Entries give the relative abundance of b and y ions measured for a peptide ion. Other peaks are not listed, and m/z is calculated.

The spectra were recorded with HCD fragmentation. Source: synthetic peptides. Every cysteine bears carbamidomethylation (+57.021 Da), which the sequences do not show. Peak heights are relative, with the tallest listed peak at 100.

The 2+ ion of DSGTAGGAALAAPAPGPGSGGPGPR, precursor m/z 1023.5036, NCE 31
175.119:1[y1] 260.088:1[b3] 272.172:1[y2] 361.135:1[b4] 426.246:2[y4] 432.173:1[b5] 483.267:1[y5] 489.194:1[b6]
540.289:2[y6] 546.215:2[b7] 552.283:2[y13++] 587.802:1[y14++] 617.253:6[b8] 627.321:1[y7] 684.342:1[y8] 688.290:11[b9]
781.395:4[y9] 801.374:8[b10] 838.417:2[y10] 872.411:7[b11] 935.469:32[y11] 943.448:6[b12] 1006.506:4[y12] 1103.559:100[y13]
1174.596:34[y14] 1245.633:31[y15] 1358.718:13[y16] 1429.755:10[y17] 1500.792:2[y18] 1557.813:1[y19] 1614.835:2[y20]

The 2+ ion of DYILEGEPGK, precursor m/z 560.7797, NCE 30
147.113:5[y1] 204.134:6[y2] 279.098:90[b2] 301.187:100[y3] 365.193:1[y7++] 392.182:31[b3] 421.735:3[y8++] 430.230:3[y4]
487.251:34[y5] 505.266:3[b4] 616.294:51[y6] 634.308:1[b5] 691.330:1[b6] 729.378:100[y7] 842.462:47[y8] 974.447:1[b9]

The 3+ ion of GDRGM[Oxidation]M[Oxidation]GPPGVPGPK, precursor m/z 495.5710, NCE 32
147.113:5[y1] 173.056:1[b2] 199.624:3[y4++] 244.166:8[y2] 267.110:3[b5++] 301.187:5[y3] 326.195:6[y7++] 329.157:1[b3]
340.628:5[b6++] 369.139:19[b7++] 374.721:26[y8++] 398.240:64[y4] 417.665:5[b8++] 466.192:1[b9++] 494.702:2[b10++] 497.308:3[y5]
533.214:10[b5] 554.330:10[y6] 651.382:100[y7] 656.829:1[y13++] 680.249:3[b6] 737.271:32[b7] 748.435:33[y8] 805.457:8[y9]
988.398:2[b10] 1087.466:1[b11]

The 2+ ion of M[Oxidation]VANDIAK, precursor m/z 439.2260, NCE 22
147.113:16[y1] 218.150:11[y2] 247.111:19[b2] 318.148:7[b3] 331.234:7[y3] 446.261:6[y4] 547.218:2[b5] 560.304:12[y5]
631.341:100[y6] 730.409:23[y7]

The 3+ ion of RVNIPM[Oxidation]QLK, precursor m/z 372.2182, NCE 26
147.113:13[y1] 185.614:1[b3++] 256.177:7[b2] 260.197:4[y2] 316.675:21[y5++] 370.220:100[b3] 388.255:5[y3] 483.304:18[b4]
535.291:10[y4] 632.344:54[y5] 855.451:1[b7]

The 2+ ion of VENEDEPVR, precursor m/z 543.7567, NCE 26
175.119:5[y1] 229.118:50[b2] 274.187:2[y2] 308.158:1[y5++] 343.161:9[b3] 371.240:28[y3] 372.680:1[y6++] 429.701:13[y7++]
472.204:5[b4] 494.223:6[y8++] 500.283:18[y4] 587.231:3[b5] 615.310:36[y5] 716.273:2[b6] 744.352:20[y6] 858.395:100[y7]
912.395:1[b8] 987.438:15[y8]

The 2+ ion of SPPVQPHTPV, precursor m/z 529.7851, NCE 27
118.086:1[y1] 185.092:51[b2] 215.139:43[y2] 282.145:7[b3] 316.187:7[y3] 372.195:1[b7++] 381.213:7[b4] 422.719:3[b8++]
437.743:21[y8++] 453.246:2[y4] 486.269:28[y9++] 509.272:15[b5] 550.298:24[y5] 678.357:8[y6] 743.383:3[b7] 777.425:6[y7]
844.431:18[b8] 874.478:100[y8]

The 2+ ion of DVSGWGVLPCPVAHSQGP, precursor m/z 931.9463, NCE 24
525.242:11[y5] 525.245:11[y10++] 545.235:9[b5] 596.279:10[y6] 602.257:15[b6] 701.325:31[b7] 752.872:6[y14++] 792.400:16[y8]
814.409:32[b8] 824.899:15[y16++] 845.904:7[b16++] 1049.483:100[y10] 1162.567:44[y11] 1318.657:20[y13]

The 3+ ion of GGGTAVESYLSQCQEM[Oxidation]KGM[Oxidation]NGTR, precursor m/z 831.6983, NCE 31
115.050:5[b2] 172.072:6[b3] 175.119:7[y1] 273.119:24[b4] 326.148:76[y6++] 333.188:8[y3] 344.156:44[b5] 443.225:17[b6]
447.231:11[y4] 572.267:5[b7] 594.266:5[y5] 651.288:26[y6] 672.279:7[y11++] 736.308:11[y12++] 779.383:13[y7] 779.824:50[y13++]
836.366:38[y14++] 917.898:26[y15++] 926.418:8[y8] 935.447:7[b10] 961.414:63[y16++] 1025.935:100[y17++] 1055.461:8[y9] 1075.469:44[y18++]
1110.988:22[y19++] 1183.519:9[y10] 1343.550:10[y11] 1558.641:5[y13]

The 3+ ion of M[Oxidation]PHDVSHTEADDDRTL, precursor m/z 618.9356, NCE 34
132.102:4[y1] 233.150:6[y2] 245.095:26[b2] 342.145:11[b6++] 367.669:3[y6++] 382.154:8[b3] 389.251:49[y3] 410.674:20[b7++]
461.198:14[b8++] 504.278:89[y4] 518.233:5[y9++] 525.719:7[b9++] 586.763:11[y10++] 596.250:6[b5] 619.305:77[y5] 630.279:11[y11++]
679.813:5[y12++] 683.282:19[b6] 734.332:47[y6] 737.326:21[y13++] 805.369:100[y7] 805.856:33[y14++] 820.341:3[b7] 854.382:12[y15++]
934.411:68[y8] 1035.459:58[y9] 1172.518:6[y10] 1259.550:7[y11] 1358.618:5[y12] 1473.645:3[y13]